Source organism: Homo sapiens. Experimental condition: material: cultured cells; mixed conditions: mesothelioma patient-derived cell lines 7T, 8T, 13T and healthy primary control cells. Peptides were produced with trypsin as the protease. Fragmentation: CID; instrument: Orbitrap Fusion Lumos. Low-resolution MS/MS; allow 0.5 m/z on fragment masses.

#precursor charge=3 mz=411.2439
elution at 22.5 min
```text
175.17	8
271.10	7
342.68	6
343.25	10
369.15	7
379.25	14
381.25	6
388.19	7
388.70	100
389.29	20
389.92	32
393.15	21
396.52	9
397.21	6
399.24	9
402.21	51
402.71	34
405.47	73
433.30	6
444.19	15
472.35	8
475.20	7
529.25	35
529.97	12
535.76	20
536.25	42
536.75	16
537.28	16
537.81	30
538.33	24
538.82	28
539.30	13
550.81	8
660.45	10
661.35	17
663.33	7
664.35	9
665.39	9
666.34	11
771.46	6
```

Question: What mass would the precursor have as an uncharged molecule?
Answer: 1230.710 Da. Working: subtract the proton mass 1.00728 from the m/z, then multiply by 3.

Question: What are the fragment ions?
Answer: 175.17: y1, 271.10: y2-H2O, 379.25: b4++, 388.19: y3, 405.47: p-H2O+++, 433.30: a1, 472.35: b6++, 475.20: y4, 529.25: b7++, 771.46: y7

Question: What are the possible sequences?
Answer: [+304.2071]-RPAQSVNR 95%

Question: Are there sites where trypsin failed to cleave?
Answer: No.

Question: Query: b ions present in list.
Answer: b4, b6 and b7.

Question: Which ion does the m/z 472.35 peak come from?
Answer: m/z 472.35 is b6++: the first 6 residues (RPAQSV), charge 2+.

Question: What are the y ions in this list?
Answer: y1, y3, y4 and y7.